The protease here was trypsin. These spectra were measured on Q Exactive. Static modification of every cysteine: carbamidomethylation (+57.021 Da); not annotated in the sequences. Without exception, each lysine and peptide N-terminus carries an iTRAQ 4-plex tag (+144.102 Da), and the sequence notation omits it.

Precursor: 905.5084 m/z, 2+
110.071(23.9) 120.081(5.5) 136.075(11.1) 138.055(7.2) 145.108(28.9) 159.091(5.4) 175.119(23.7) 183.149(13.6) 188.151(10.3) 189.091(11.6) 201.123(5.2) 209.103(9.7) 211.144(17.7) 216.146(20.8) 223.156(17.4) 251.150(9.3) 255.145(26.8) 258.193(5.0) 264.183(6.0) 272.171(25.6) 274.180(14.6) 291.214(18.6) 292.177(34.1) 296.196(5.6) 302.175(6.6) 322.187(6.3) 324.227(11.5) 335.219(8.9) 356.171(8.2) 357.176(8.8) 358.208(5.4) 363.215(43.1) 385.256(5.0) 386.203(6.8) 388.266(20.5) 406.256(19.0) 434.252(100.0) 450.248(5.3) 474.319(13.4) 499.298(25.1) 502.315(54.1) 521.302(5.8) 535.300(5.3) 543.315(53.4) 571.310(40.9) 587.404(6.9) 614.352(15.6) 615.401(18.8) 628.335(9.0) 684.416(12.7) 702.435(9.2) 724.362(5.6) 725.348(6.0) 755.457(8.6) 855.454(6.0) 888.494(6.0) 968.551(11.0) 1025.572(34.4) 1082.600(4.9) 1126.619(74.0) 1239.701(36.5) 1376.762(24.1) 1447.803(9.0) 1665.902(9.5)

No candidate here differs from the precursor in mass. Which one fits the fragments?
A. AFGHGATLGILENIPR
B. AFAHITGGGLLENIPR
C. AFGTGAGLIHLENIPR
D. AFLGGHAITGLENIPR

It is B, AFAHITGGGLLENIPR. The b and y ions that match come to 10 for A, 17 for B, 9 for C and 10 for D.

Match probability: 99%
Ion assignments: y1 +R (175.119) | y2 +P (272.171) | y3 +I (385.256) | y4 +N (499.298) | y5 +E (628.335) | y9 (968.551) | y10 +G (1025.572) | y11 +T (1126.619) | y12 +I (1239.701) | y13 +H (1376.762) | y14 +A (1447.803) | b1 +A (216.146) | b2 +F (363.215) | b3 +A (434.252) | b4 +H (571.310) | b8^2 (450.248) | b10^2 +GL (535.300) | y2-NH3 (255.145) | a1 (188.151) | a2 (335.219) | a3 (406.256) | a4 (543.315) | internal IP-CO (183.149) | internal AH (209.103) | internal IP (211.144) | internal HI-CO (223.156) | internal HI (251.150) | internal AHI (322.187) | internal FAH (356.171) | internal LEN (357.176) | Imm-H (110.071) | Imm-F (120.081) | whole tag (145.108)